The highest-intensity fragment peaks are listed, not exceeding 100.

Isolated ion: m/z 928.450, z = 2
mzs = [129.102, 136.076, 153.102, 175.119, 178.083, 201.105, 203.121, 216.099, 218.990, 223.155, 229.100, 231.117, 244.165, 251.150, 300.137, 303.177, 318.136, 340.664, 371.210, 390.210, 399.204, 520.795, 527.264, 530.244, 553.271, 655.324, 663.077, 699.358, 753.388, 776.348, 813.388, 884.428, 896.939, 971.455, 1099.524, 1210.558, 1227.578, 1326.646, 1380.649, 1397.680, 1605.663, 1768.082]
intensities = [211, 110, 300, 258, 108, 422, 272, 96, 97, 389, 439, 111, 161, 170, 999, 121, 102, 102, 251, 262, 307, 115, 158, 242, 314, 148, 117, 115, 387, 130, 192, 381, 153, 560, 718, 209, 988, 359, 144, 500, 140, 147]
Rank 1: MVPMAVQQSMSIYSQR
Est. probability: 0.99
Modifications: none | Chemical formula: C78H130N22O24S3 | Monoisotopic mass: 1854.8790 Da | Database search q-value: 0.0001 | Species: Sparus aurata | Observed mass: 1854.885 Da
Annotated peaks:
- y(1)+, 175.12
- y(2)+, 303.18
- y(3)+, 390.21
- y(4)+, 553.27
- y(6)+, 753.39
- y(7)+, 884.43
- y(8)+, 971.46
- y(9)+, 1099.52
- y(10)+, 1227.58
- y(11)+, 1326.65
- y(12)+, 1397.68
- y(14)++, 813.39
- b(2)+, 231.12
- b(5)+, 530.24
- y(10)-NH3+, 1210.56
- y(12)-NH3+, 1380.65
- a(2)+, 203.12
- int PM-CO, 201.11
- int QS, 216.10
- int PM, 229.10
- int PMA, 300.14
- int VPMA, 399.20
- int PMAVQ, 527.26
- int PMAVQQ, 655.32
- Imm-Y, 136.08

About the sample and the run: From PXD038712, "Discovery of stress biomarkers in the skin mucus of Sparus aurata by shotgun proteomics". The biological material was derived from Sparus aurata. Conditions of this sample: material: skin mucus; treatment: hypoxia. enzyme=trypsin. Data acquired on Q Exactive.